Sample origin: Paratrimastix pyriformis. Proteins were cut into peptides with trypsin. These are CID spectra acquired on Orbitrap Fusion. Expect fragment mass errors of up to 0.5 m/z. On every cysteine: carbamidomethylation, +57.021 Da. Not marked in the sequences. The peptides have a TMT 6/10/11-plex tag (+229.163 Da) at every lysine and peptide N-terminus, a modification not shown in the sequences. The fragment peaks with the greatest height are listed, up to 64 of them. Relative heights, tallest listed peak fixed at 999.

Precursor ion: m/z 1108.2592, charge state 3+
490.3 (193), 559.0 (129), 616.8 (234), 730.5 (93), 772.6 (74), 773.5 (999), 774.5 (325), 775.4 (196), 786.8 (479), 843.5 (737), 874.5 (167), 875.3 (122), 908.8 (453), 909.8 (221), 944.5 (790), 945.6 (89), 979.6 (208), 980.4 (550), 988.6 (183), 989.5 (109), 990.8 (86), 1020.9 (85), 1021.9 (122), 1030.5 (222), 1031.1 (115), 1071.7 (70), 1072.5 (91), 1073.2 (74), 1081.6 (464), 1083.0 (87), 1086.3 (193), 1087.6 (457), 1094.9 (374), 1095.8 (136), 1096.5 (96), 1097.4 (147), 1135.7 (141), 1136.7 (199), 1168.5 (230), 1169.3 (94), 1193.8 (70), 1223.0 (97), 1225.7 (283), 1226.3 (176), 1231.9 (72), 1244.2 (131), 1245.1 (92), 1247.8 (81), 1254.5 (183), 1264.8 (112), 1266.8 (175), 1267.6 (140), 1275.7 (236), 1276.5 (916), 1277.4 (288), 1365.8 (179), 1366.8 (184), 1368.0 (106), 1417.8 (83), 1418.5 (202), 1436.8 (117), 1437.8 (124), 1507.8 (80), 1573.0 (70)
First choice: LFGKPDDNLLIMAATEM(ox)NTPADNK (secure, 99%)
Precursor error: +0.0 ppm | Share of listed intensity explained: 53% | Backbone bonds with an ion: 12 of 23 | Neutral mass: 3321.756 Da | Order not fixed by the main ion series: L1-D6, N8-L10, P20-K24
Fragment ions:
490.3 193 y2 or b2
559.0 129 b6^2
616.8 234 unknown
730.5 93 unknown
772.6 74 unknown
773.5 999 y5
774.5 325 y5 13C
775.4 196 unknown
786.8 479 b10^2
843.5 737 b11^2
874.5 167 y6
875.3 122 unknown
908.8 453 b12^2
909.8 221 unknown
944.5 790 b13^2
945.6 89 unknown
979.6 208 b14^2
980.4 550 y16-18^2
988.6 183 y7
989.5 109 unknown
990.8 86 unknown
1020.9 85 unknown
1021.9 122 unknown
1030.5 222 b15^2
1031.1 115 unknown
1071.7 70 unknown
1072.5 91 unknown
1073.2 74 unknown
1081.6 464 unknown
1083.0 87 unknown
1086.3 193 unknown
1087.6 457 unknown
1094.9 374 b16^2
1095.8 136 unknown
1096.5 96 unknown
1097.4 147 unknown
1135.7 141 y8
1136.7 199 unknown
1168.5 230 b17^2
1169.3 94 unknown
1193.8 70 unknown
1223.0 97 unknown
1225.7 283 unknown
1226.3 176 unknown
1231.9 72 b7
1244.2 131 unknown
1245.1 92 unknown
1247.8 81 unknown
1254.5 183 unknown
1264.8 112 y9
1266.8 175 b19-18^2
1267.6 140 unknown
1275.7 236 b19^2
1276.5 916 unknown
1277.4 288 unknown
1365.8 179 y10
1366.8 184 y10 13C
1368.0 106 unknown
1417.8 83 unknown
1418.5 202 unknown
1436.8 117 y11
1437.8 124 y11 13C
1507.8 80 y12
1573.0 70 unknown